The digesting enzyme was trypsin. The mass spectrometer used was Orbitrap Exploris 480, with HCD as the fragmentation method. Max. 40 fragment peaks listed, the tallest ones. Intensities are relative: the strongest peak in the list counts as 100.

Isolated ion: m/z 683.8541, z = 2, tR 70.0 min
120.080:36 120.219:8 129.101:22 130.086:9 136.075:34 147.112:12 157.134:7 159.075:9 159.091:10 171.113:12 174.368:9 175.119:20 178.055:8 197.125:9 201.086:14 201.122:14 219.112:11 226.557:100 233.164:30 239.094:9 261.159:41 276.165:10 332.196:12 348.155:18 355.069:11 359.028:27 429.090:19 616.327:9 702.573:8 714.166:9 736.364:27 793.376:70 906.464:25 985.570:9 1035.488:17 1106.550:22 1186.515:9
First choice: LFAEIGPSFETR
Posterior probability: 0.99
Competing matches: n/a
PTMs: none | Molecular formula: C63H95N15O19 | Calculated monoisotopic mass: 1365.6929 Da | Precursor mass error: +0.6 ppm | Bonds covered: 7 of 11 | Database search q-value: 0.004 | Precursor neutral mass: 1365.694 Da | Stretches of unproven order: L1-F2, P7-E10
Peaks accounted for: 120.080 [immonium F], 171.113 [internal-IG], 175.119 [y_1], 201.086 [internal-AE], 219.112 [internal-FA], 233.164 [a_2], 261.159 [b_2], 276.165 [y_2], 332.196 [b_3], 348.155 [internal-FAE], 736.364 [y_6], 793.376 [y_7], 906.464 [y_8], 1106.550 [y_10]